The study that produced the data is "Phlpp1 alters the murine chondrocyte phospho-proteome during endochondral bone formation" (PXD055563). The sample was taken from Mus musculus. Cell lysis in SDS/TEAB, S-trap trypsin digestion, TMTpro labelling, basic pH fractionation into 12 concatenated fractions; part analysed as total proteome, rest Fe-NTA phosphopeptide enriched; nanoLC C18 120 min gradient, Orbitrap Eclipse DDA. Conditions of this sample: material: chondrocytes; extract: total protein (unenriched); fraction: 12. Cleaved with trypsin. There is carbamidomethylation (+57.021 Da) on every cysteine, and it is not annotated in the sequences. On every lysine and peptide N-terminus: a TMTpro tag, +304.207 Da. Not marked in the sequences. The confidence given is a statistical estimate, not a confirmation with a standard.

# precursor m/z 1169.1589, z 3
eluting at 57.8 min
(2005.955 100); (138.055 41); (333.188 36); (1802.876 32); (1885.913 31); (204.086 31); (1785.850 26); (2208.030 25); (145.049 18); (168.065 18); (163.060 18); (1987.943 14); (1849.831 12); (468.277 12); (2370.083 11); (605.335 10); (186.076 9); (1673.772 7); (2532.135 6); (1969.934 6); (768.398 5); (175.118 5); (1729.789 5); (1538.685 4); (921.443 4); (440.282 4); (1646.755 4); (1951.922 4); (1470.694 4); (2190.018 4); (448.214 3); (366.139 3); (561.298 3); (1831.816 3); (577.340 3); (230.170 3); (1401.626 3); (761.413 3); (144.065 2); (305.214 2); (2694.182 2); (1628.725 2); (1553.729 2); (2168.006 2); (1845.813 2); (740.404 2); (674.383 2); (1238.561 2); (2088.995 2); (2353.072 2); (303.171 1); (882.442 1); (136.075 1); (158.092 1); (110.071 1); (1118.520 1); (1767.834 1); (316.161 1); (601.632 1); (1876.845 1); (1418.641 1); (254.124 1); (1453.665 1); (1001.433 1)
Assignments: 175.118 = y1 +R | 333.188 = y3 +GT | 448.214 = y4 +D | 561.298 = y5 +L | 674.383 = y6 +L | 761.413 = y7 +S | 921.443 = y8 +C | 468.277 = b1 +Y | 605.335 = b2 +H | 303.171 = b2²⁺ | 768.398 = b3 +Y | 882.442 = b4 +N | 1470.694 = b9 | 158.092 = y1-NH3 | 316.161 = y3-NH3 | 1453.665 = b9-NH3 | 440.282 = a1 | 577.340 = a2 | 740.404 = a3 | 138.055 = oxonium HexNAc fragment | 144.065 = oxonium HexNAc fragment | 168.065 = oxonium HexNAc-2H2O | 186.076 = oxonium HexNAc-H2O | 204.086 = oxonium HexNAc | 366.139 = oxonium HexHexNAc | 601.632 = Y0³⁺ | 1802.876 = Y0 | 2005.955 = Y1 | 110.071 = immonium H | 136.075 = immonium Y | 305.214 = whole tag
Best candidate: YHYN[Glycan:HexNAc2Hex8]CSLLDGTR - 0.90
Elemental formula: C136[13C]7H226N22[15N]2O74S | Mass error: -0.2 ppm | Bond coverage: 10 of 11 | Protein: Peptidyl-prolyl cis-trans isomerase FKBP10 (Fkbp10, Q61576) | Measured neutral mass: 3504.455 Da | Order not fixed by the main ion series: G10-T11